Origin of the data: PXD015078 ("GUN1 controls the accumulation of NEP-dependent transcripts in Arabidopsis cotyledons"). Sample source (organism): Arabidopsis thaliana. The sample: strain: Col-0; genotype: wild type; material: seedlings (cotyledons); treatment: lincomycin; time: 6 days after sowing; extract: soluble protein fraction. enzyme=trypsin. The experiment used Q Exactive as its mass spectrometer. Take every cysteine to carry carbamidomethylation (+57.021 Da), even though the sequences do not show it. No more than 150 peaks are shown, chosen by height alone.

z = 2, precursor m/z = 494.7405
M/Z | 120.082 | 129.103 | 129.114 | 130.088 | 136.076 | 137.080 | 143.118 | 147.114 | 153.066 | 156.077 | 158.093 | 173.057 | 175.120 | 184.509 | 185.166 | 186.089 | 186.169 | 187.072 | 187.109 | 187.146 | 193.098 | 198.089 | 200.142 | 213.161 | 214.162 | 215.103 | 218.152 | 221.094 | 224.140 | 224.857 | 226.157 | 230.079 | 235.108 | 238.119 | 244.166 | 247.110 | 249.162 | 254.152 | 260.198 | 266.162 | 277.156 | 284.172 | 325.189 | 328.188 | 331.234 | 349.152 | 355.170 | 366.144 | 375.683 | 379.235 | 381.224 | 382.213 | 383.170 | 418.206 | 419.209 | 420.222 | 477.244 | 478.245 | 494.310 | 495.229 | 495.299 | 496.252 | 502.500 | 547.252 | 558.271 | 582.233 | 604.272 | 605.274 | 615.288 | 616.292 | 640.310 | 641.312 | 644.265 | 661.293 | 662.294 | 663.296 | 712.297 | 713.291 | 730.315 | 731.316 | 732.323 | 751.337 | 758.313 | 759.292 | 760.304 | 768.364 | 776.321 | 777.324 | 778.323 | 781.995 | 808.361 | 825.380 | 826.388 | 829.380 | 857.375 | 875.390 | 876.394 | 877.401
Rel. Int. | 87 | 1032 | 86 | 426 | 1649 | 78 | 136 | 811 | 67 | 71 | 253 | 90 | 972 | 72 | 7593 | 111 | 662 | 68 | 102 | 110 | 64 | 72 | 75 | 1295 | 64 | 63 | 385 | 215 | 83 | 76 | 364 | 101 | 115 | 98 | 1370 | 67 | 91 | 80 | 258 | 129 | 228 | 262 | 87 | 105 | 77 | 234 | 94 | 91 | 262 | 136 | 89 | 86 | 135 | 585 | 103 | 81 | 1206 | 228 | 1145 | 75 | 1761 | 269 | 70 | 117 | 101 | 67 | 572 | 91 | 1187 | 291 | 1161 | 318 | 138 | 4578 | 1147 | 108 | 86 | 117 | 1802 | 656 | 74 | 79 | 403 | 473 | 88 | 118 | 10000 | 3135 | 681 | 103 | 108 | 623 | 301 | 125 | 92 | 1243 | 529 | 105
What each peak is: [(175.120, "y(1) +R"), (418.206, "y(3) +S[Formyl]Q"), (547.252, "y(4) +E"), (604.272, "y(5) +G"), (661.293, "y(6) +G"), (776.321, "y(7) +D"), (875.390, "y(8) +V"), (213.161, "b(2) +LV"), (328.188, "b(3) +D"), (158.093, "y(1)-NH3"), (644.265, "y(6)-NH3"), (758.313, "y(7)-H2O"), (759.292, "y(7)-NH3"), (857.375, "y(8)-H2O"), (185.166, "a(2)"), (173.057, "internal-DG"), (187.072, "internal-GE"), (187.109, "internal-VD-CO"), (215.103, "internal-VD"), (230.079, "internal-DGG"), (129.114, "Imm-R"), (186.169, "a(2) isotope"), (214.162, "b(2) isotope"), (419.209, "y(3) isotope"), (605.274, "y(5) isotope"), (662.294, "y(6) isotope"), (663.296, "y(6) 2nd isotope"), (777.324, "y(7) isotope"), (778.323, "y(7) 2nd isotope"), (876.394, "y(8) isotope"), (877.401, "y(8) 2nd isotope")]
Match: LVDGGES[Formyl]QR (prob. 90%)
PTMs: formylation on S7; Molecular formula: C39H65N13O17; Mass error: +4.4 ppm; Explained intensity: 62%; Neutral mass: 987.466 Da; Residues the ladder does not order: S7-Q8